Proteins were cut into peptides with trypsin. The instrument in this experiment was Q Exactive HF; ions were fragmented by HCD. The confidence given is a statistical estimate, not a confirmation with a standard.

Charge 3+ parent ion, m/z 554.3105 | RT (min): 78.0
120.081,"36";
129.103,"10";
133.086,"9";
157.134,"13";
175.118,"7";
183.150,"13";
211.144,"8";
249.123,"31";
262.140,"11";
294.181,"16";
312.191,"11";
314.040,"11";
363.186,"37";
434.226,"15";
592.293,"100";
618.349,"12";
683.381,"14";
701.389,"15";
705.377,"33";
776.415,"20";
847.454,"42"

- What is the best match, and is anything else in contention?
  FEPLTLLAALSAATDK - high, 99%

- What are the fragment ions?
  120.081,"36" [F immonium];
129.103,"10" [y1-H2O];
133.086,"9" [none];
157.134,"13" [none];
175.118,"7" [none];
183.150,"13" [internal-PL-CO];
211.144,"8" [internal-PL];
249.123,"31" [a2];
262.140,"11" [y2];
294.181,"16" [internal-PLT-H2O];
312.191,"11" [internal-PLT];
314.040,"11" [none];
363.186,"37" [y3];
434.226,"15" [y4];
592.293,"100" [y6];
618.349,"12" [none];
683.381,"14" [b6-H2O];
701.389,"15" [b6];
705.377,"33" [y7];
776.415,"20" [y8];
847.454,"42" [y9]

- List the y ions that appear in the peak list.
  y2, y3, y4, y6, y7, y8 and y9.

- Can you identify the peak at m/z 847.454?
  m/z 847.454 is assigned as y9, that is, the last 9 residues (AALSAATDK), charge 1+.